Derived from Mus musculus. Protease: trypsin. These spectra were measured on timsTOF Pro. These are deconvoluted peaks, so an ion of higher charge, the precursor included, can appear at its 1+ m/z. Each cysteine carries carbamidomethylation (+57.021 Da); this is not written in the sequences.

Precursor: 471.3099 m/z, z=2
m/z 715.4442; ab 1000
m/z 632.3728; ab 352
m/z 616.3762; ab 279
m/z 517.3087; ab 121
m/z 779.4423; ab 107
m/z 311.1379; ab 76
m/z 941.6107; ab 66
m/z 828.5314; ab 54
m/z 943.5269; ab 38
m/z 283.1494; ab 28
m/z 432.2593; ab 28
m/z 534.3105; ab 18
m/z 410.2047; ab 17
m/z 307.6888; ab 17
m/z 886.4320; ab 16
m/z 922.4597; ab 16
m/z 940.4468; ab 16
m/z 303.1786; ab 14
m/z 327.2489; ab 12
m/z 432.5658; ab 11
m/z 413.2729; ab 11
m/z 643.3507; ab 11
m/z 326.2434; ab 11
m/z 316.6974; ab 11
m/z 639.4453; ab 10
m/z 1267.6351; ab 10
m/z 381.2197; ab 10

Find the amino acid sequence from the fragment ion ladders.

Precursor record: m/z 471.3099 | charge 2+ | neutral mass 940.605 Da.

y ladder, starting at 19.018 for water plus a proton, read from the C-terminus:
y2 303.1786: +284.1608 = a gap consistent with Q + R
y(n) 517.3087: +214.1301 = a gap consistent with L/I + T
y(n) 616.3762: +99.0675 = V
y(n) 715.4442: +99.0680 = V
y(n) 828.5314: +113.0872 = L/I
Delta mass, final y ion to intact peptide (MH+): 113.08 = L/I

b series, read from the N-terminus, beginning at a proton (1.007):
b(n) 326.2434: +325.2361 = a gap of unknown composition
b(n) 639.4453: +313.2019 = a gap of unknown composition
From the last b ion to the whole peptide (MH+, less water): 284.16 = a gap consistent with Q + R

Putting the steps together: LLVV[214.1301][284.1608]. This is not a full sequence. L = Leu or Ile.

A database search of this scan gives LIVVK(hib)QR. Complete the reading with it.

214.1301 Da is K(hib), whose residues add up to 214.132.
284.1608 Da is QR, whose residues add up to 284.160.
The whole peptide comes to 940.607 Da, against 940.605 measured.

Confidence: 0.90
Annotation: y5 (715.44) | y4 (616.38) | y3 (517.31) | precursor (941.61) | y6 (828.53) | y2 (303.18) | VVK(hib) internal (413.27) | b3 (326.24) | b5 (639.45)